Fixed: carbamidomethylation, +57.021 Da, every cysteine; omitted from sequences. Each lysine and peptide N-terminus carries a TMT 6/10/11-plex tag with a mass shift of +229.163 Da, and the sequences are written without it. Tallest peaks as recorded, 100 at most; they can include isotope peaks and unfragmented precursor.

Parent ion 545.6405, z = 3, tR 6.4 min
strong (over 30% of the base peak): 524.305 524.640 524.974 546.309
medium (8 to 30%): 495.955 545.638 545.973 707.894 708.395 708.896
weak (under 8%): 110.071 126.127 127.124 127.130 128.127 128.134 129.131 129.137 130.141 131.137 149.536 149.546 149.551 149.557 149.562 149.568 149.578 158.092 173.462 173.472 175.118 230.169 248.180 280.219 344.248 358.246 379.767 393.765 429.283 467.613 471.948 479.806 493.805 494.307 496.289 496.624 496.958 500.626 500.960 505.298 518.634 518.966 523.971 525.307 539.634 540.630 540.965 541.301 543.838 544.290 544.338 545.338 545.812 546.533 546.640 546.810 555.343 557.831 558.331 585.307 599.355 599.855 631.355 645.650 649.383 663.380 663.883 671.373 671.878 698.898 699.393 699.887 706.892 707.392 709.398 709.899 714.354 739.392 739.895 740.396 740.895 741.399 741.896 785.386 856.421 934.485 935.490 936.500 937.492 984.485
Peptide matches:
  KQAAEQM(ox)QAR: 90%
Modifications: oxidation on M7 | Formula: C62[13C]8H121N19[15N]2O21S | Monoisotopic mass: 1633.8976 Da | Explained intensity: 57% | Bonds covered: 7 of 9 | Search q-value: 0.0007 | Precursor neutral mass: 1633.900 Da | Order taken from the database: K1-Q2, Q8-A9
Fragment ions:
- reporter ion, 126.13
- reporter ion, 127.12
- reporter ion, 127.13
- reporter ion, 128.13
- reporter ion, 128.13
- reporter ion, 129.13
- reporter ion, 129.14
- reporter ion, 130.14
- reporter ion, 131.14
- y1-NH3, 158.09
- y1, 175.12
- cleaved tag, 230.17
- b2^2+, 358.25
- b3^2+, 393.77
- b4^2+, 429.28
- b5^2+, 493.81
- b5^2+ 13C, 494.31
- prec-CH4SO^3+, 524.31
- prec-CH4SO^3+ 13C, 524.64
- prec-CH4SO^3+ 13C2, 524.97
- prec-CH4SO^3+ 13C3, 525.31
- prec-H2O^3+, 539.63
- prec^3+, 545.64
- prec^3+ 13C, 545.97
- b6^2+, 557.83
- b6^2+ 13C, 558.33
- y5-CH4SO, 585.31
- b7^2+, 631.36
- y6-CH4SO, 714.35
- y7-CH4SO, 785.39
- y8-CH4SO, 856.42
- y9-CH4SO, 984.49

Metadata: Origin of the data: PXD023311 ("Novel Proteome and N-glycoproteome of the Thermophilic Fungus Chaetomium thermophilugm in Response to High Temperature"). The sample derives from Thermochaetoides thermophila. Experimental condition: strain: CGMCC 3.17990; material: mycelium; medium: CCM medium; time: 3 days growth; temperature: 30, 50 and 55 °C mixed in one TMT set; fraction: 8. The proteins had been digested by trypsin. MS2 spectra: HCD, acquired on Q Exactive Plus.